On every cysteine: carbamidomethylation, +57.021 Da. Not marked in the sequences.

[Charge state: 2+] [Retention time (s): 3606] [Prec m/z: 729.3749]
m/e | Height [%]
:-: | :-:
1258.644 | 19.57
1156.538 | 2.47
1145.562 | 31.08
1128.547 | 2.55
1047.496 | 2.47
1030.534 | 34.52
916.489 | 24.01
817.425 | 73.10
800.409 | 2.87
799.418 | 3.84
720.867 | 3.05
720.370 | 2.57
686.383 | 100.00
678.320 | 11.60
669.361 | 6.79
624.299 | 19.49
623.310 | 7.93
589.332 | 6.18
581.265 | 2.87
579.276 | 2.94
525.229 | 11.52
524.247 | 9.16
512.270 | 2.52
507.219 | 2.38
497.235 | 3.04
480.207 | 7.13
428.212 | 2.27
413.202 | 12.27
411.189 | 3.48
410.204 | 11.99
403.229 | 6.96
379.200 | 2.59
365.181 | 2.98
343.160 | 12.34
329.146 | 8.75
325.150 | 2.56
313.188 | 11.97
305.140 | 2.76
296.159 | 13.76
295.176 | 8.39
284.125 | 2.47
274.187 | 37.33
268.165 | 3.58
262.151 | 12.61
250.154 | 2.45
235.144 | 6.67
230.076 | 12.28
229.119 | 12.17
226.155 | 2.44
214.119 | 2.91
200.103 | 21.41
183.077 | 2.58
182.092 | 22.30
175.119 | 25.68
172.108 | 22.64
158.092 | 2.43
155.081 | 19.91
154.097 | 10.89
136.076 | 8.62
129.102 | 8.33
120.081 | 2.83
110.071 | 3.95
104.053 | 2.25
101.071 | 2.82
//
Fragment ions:
101.071	a(1)
104.053	M immonium
158.092	y(1)-NH3
172.108	a(2)
175.119	y(1)
182.092	b(2)-H2O
183.077	b(2)-NH3
200.103	b(2)
214.119	int. NV
229.119	int. LD
230.076	int. DN
274.187	y(2)
295.176	b(3)-H2O
296.159	b(3)-NH3
313.188	b(3)
329.146	int. DNV
343.160	int. LDN
403.229	y(3)
410.204	b(4)-H2O
411.189	b(4)-NH3
413.202	int. PSVE
428.212	b(4)
512.270	int. PSVEV
524.247	b(5)-H2O
525.229	b(5)-NH3
589.332	y(5)
623.310	b(6)-H2O
624.299	b(6)-NH3
669.361	y(6)-NH3
686.383	y(6)
720.370	parent-H2O^2
720.867	parent-NH3^2
799.418	y(7)-H2O
817.425	y(7)
916.489	y(8)
1030.534	y(9)
1145.562	y(10)
1258.644	y(11)
Call: QALDNVMPSVEVR
Assignment confidence: high, 99%
PTMs: none; Calculated monoisotopic mass: 1456.7344 Da; Source protein: Small ribosomal subunit protein uS7 (rpsG, A0A1I7ND79); Protein positions: 64-76; Order taken from the database: Q1-A2, S9-V10

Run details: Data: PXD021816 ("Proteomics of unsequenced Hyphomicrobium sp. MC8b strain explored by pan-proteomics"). The sample was obtained from Hyphomicrobium sp. MC8b. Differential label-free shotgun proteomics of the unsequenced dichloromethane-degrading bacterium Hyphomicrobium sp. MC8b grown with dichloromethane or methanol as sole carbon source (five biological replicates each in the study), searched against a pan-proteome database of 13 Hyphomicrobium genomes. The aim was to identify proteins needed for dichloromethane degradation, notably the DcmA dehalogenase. The peptides come from proteins digested with trypsin. MS instrument: Q Exactive HF.